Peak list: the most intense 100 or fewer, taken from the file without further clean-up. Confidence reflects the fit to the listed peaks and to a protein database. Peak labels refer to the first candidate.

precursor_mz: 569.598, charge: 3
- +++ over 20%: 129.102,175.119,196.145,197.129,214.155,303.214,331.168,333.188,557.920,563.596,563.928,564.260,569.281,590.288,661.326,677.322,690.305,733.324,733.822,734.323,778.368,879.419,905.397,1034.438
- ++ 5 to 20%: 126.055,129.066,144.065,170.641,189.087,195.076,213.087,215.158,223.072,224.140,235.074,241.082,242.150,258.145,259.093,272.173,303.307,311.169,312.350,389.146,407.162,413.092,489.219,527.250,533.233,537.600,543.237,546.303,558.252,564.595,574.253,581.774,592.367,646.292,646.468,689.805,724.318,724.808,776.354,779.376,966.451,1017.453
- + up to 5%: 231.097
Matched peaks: 175.12 y1, 303.21 y2, 546.30 y4, 661.33 y5, 331.17 y5++, 776.35 y6, 905.40 y7, 1034.44 y8, 581.77 y9++, 646.29 y10++, 689.81 y11++, 733.32 y12++, 489.22 y12+++, 242.15 b2, 724.32 y12-H2O++, 724.81 y12-NH3++, 224.14 b2-H2O, 311.17 b3-H2O, 527.25 b5-H2O, 214.16 a2, 563.60 prec-H2O+++, 563.93 prec-NH3+++, 231.10 int(EE-CO), 241.08 int(EE-H2O), 258.15 int(EK), 259.09 int(EE), 215.16 a2 iso1, 564.26 prec-NH3+++ iso1, 564.60 prec-NH3+++ iso2, 733.82 y12++ iso1, 734.32 y12++ iso2
Possible identities: {"QISSEKEEDDNEKR": "near certain"}
Modifications: none
Chemical formula: C67H111N21O31
Matched intensity: 57%
Bond coverage: 11 of 13
Neutral mass: 1705.772 Da
Order taken from the database: Q1-I2, N11-E12

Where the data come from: Material from Homo sapiens was analysed. Conditions of this sample: material: cultured cells; medium: RPMI 1640 with 10% fetal calf serum. Ion dissociation was performed by HCD.